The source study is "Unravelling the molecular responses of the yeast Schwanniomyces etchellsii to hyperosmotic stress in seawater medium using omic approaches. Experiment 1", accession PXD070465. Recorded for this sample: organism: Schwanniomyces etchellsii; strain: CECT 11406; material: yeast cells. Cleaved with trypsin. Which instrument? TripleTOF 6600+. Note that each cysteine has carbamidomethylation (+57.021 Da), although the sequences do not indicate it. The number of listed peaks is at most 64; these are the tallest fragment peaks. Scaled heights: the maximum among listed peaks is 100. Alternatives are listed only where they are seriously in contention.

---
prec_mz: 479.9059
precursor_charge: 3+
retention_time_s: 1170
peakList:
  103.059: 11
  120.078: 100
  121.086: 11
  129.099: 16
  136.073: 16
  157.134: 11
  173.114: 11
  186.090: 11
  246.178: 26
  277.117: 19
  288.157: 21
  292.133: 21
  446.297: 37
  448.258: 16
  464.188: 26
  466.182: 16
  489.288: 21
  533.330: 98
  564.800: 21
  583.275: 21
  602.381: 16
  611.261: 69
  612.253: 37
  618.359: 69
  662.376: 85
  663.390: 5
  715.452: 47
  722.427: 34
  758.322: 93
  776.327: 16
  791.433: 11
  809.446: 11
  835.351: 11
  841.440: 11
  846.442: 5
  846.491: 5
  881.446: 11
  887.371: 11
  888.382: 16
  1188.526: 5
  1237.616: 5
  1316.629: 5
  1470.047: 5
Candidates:
1. EASHGFFESSLVK (99%)
Chemical formula: C65H96N16O21 | Error: +1.6 ppm | Bonds covered: 6 of 12 | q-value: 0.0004 | Precursor neutral mass: 1436.696 Da | Order not shown by the fragments: E1-A2, S3-F6, S10-L11, V12-K13
Ion assignments: 120.078 imm F, 533.330 y5, 758.322 b7-H2O, 662.376 y6, 611.261 b6-H2O, 446.297 y4, 246.178 y2, 464.188 b5-H2O, 288.157 int. SSL, 277.117 int. FE, 776.327 b7, 791.433 y7-H2O, 809.446 y7, 887.371 b8-H2O, 1237.616 y11